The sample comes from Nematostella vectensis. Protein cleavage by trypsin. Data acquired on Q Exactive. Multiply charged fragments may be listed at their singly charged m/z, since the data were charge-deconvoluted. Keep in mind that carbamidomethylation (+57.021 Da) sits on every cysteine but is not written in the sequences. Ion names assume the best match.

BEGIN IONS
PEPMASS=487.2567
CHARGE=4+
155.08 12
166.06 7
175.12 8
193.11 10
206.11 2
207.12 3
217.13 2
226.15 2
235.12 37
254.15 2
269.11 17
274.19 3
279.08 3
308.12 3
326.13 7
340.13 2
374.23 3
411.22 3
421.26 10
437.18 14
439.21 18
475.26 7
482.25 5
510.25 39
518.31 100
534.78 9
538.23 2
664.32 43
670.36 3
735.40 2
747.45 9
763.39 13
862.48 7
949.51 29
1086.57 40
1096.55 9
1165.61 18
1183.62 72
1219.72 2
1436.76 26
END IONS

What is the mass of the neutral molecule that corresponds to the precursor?
1944.998 Da, found by subtracting 1.00728 from the m/z and multiplying the difference by 4.

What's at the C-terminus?
Arginine [R].

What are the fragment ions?
mz,ion
155.08,internal-PG
175.12,y1
207.12,internal-PH-CO
226.15,internal-KP
235.12,internal-PH
254.15,internal-PGV
269.11,b2
274.19,y2
308.12,b3-H2O
326.13,b3
340.13,internal-HSD
374.23,y6²⁺
411.22,a4
421.26,y3
437.18,internal-PHSD
439.21,b4
475.26,y8²⁺
482.25,a5
510.25,b5
518.31,y4
534.78,y9-H2O²⁺
538.23,internal-PHSDT
664.32,b7
670.36,y12²⁺
735.40,a8
747.45,y6
763.39,b8
862.48,y7
949.51,y8
1086.57,y9
1165.61,y10-H2O
1183.62,y10
1436.76,y13

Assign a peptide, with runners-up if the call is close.
HMGLAPGVPHSDTKPFVR
ID confidence: 0.99
Not ruled out: none in contention

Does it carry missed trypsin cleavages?
Missed cleavages: none.

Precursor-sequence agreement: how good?
Compared with the calculated m/z (487.2571), the error amounts to -0.8 ppm.

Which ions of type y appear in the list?
y1, y2, y3, y4, y6, y7, y8, y9, y10, y12 and y13.